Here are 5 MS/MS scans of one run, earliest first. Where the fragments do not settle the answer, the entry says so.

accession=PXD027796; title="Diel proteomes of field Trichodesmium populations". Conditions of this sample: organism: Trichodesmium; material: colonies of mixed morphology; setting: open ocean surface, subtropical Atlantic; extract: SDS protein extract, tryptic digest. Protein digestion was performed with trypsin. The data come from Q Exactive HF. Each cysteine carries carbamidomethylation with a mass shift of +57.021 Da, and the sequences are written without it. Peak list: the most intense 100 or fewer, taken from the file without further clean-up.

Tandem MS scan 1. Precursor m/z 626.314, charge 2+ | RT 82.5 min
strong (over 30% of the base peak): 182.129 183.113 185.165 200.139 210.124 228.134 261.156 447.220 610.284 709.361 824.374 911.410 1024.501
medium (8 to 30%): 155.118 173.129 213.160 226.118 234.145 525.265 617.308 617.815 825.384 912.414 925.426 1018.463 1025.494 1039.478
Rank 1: QVLSDVYGENK
Est. probability: 0.99
Competing matches: none
Formula: C54H86N14O20 | Bond coverage: 7 of 10 | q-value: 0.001
Fragment ions: {"185.165": "internal VL-CO", "200.139": "a2", "210.124": "b2-H2O", "213.160": "internal VL", "228.134": "b2", "261.156": "y2", "447.220": "y4", "525.265": "b5-H2O", "610.284": "y5", "617.308": "parent-H2O 2+", "617.815": "parent-H2O 2+ M+1", "709.361": "y6", "824.374": "y7", "825.384": "y7 M+1", "911.410": "y8", "912.414": "y8 M+1", "1024.501": "y9"}

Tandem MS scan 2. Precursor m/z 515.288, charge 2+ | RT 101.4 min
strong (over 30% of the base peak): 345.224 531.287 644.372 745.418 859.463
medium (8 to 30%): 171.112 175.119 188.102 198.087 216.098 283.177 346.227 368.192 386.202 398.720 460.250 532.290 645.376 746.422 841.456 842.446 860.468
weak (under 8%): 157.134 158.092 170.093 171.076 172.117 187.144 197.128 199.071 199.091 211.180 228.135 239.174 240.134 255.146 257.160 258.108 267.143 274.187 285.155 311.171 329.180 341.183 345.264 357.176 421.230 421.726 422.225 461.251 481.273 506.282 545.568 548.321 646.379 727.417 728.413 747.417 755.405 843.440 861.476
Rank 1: GINTLADAVR
Est. probability: 0.99
Competing matches: none
Formula: C43H76N14O15 | Bond coverage: 8 of 9 | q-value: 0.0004
Fragment ions: {"158.092": "y1-NH3", "171.112": "b2", "172.117": "b2 M+1", "175.119": "y1", "188.102": "internal NT-CO", "198.087": "internal NT-H2O", "199.091": "internal NT-H2O M+1", "216.098": "internal NT", "228.135": "internal IN", "257.160": "a3", "258.108": "internal ADA", "267.143": "b3-H2O", "274.187": "y2", "285.155": "b3", "311.171": "internal INT-H2O", "329.180": "internal INT", "345.224": "y3", "346.227": "y3 M+1", "357.176": "internal ADAV", "368.192": "b4-H2O", "386.202": "b4", "421.230": "y8-H2O 2+", "460.250": "y4", "461.251": "y4 M+1", "481.273": "b5-H2O", "506.282": "parent-H2O 2+", "531.287": "y5", "532.290": "y5 M+1", "644.372": "y6", "645.376": "y6 M+1", "646.379": "y6 M+2", "745.418": "y7", "746.422": "y7 M+1", "841.456": "y8-H2O", "859.463": "y8", "860.468": "y8 M+1", "861.476": "y8 M+2"}

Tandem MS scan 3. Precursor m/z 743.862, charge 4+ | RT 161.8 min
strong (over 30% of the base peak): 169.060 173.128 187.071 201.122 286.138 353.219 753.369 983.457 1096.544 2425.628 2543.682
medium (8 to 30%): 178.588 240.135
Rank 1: EGVISLEEGKSM(ox)QTELEITEGMRFDK
Est. probability: 0.60
Competing matches: none
Fragment ions: {"169.060": "b2-H2O", "173.128": "internal IS-CO", "187.071": "b2", "201.122": "internal IS", "286.138": "b3", "753.369": "y6", "983.457": "y8", "1096.544": "y9"}

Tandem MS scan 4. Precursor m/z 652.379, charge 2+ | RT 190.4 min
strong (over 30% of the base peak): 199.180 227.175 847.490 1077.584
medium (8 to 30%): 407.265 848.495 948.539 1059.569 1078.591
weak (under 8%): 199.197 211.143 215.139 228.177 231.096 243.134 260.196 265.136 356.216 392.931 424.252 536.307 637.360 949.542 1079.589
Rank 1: IIETPLTEFLK
Est. probability: 0.99
Competing matches: none
Formula: C62H102N12O18 | Bond coverage: 7 of 10 | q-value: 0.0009
Fragment ions: {"199.180": "a2", "211.143": "internal PL", "215.139": "internal LT", "227.175": "b2", "228.177": "b2 M+1", "231.096": "internal ET", "243.134": "internal IE", "260.196": "y2", "356.216": "b3", "407.265": "y3", "424.252": "y7 2+", "536.307": "y4", "637.360": "y5", "847.490": "y7", "848.495": "y7 M+1", "948.539": "y8", "949.542": "y8 M+1", "1059.569": "y9-H2O", "1077.584": "y9", "1078.591": "y9 M+1", "1079.589": "y9 M+2"}

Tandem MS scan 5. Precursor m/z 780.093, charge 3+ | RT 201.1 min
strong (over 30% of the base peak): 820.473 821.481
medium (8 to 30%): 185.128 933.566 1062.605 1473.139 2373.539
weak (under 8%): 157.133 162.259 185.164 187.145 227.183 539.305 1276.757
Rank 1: LAACFLDSLATLEIPAIGHGIR
Est. probability: 0.90
Competing matches: none
Formula: C105H172N28O30S | Bond coverage: 5 of 21 | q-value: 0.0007
Fragment ions: {"157.133": "a2", "185.128": "b2", "539.305": "y5", "820.473": "y8", "821.481": "y8 M+1", "933.566": "y9", "1062.605": "y10"}